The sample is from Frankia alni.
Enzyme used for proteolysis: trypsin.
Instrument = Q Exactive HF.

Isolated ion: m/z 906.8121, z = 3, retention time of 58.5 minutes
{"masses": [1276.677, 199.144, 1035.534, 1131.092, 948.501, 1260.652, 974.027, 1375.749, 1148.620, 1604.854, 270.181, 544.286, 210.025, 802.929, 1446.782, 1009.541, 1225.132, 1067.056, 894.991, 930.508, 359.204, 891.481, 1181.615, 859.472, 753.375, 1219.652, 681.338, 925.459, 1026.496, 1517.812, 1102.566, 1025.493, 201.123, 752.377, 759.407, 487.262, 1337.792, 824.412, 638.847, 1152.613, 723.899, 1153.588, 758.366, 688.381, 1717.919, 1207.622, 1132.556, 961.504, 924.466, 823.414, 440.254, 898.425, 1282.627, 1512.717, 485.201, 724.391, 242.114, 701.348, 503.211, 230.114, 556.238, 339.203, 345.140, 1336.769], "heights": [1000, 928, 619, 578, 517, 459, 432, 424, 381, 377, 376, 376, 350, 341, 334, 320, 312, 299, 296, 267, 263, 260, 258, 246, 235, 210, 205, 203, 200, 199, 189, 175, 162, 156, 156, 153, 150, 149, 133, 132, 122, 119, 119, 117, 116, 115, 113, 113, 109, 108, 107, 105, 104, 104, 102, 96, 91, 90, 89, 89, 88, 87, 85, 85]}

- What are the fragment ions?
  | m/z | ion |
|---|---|
| 359.204 | y3 |
| 487.262 | y5 |
| 544.286 | y6 |
| 681.338 | y7 |
| 891.481 | y9 |
| 948.501 | y10 |
| 1035.534 | y11 |
| 1148.620 | y12 |
| 1219.652 | y13 |
| 1276.677 | y14 |
| 638.847 | y14^2 |
| 1375.749 | y15 |
| 688.381 | y15^2 |
| 1446.782 | y16 |
| 723.899 | y16^2 |
| 1517.812 | y17 |
| 759.407 | y17^2 |
| 1604.854 | y18 |
| 802.929 | y18^2 |
| 1717.919 | y19 |
| 859.472 | y19^2 |
| 894.991 | y20^2 |
| 930.508 | y21^2 |
| 974.027 | y22^2 |
| 1009.541 | y23^2 |
| 1067.056 | y24^2 |
| 1102.566 | y25^2 |
| 1131.092 | y26^2 |
| 1181.615 | y27^2 |
| 1225.132 | y28^2 |
| 1260.652 | y29^2 |
| 199.144 | b2 |
| 270.181 | b3 |
| 701.348 | b8 |
| 339.203 | b4-H2O |
| 440.254 | b5-H2O |
| 201.123 | int(LS) |
| 230.114 | int(TGA) |
| 242.114 | int(SGP) |
| 345.140 | int(TGAD) |

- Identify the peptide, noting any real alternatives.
  VVASTGADASAALSAAVGALSGPLHGGAPSR - high

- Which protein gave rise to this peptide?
  Putative citrate synthase 2 (FRAAL0109, Q0RUF1), residues 186 to 216.